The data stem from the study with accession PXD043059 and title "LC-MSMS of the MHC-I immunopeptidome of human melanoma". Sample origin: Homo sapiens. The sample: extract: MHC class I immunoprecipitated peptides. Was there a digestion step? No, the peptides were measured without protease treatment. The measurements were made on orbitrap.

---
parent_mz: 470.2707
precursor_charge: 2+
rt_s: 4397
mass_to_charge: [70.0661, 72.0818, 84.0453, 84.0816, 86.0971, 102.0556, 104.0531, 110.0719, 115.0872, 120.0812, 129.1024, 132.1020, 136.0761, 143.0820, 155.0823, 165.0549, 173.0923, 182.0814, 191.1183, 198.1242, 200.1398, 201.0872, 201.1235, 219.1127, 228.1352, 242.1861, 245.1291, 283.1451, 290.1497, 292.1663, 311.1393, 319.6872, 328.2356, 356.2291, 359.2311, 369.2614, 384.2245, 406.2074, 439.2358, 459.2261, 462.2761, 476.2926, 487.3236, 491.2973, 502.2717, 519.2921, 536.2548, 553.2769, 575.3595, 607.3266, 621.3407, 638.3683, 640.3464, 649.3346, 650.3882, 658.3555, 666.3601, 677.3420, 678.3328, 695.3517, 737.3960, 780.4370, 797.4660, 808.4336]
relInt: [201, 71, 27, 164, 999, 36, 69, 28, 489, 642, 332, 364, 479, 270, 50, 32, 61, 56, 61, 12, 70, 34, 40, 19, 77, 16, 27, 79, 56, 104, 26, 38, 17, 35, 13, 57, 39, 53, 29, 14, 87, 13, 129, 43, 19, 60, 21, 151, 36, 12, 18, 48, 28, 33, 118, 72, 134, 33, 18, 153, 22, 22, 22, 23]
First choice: AAFYKNIL, probability 99%
Modified residues: none | Calculated monoisotopic mass: 938.5226 Da | Error: +4.6 ppm | Bonds covered: 6 of 7 | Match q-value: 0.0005 | Order taken from the database: none
Peaks accounted for:
imm. K-NH3: 84.0816
imm. L/I: 86.0971
a2: 115.0872
imm. F: 120.0812
y1: 132.1020
imm. Y: 136.0761
b2: 143.0820
internal AF-CO: 191.1183
internal NI-CO: 200.1398
internal AF: 219.1127
internal NI: 228.1352
internal FY-CO: 283.1451
b3: 290.1497
internal YK: 292.1663
internal FY: 311.1393
internal KNI: 356.2291
y3: 359.2311
internal YKN: 406.2074
internal FYK: 439.2358
y4: 487.3236
internal YKNI: 519.2921
internal FYKN: 553.2769
y5: 650.3882
b6-H2O: 677.3420
b6: 695.3517
y6-NH3: 780.4370
b7: 808.4336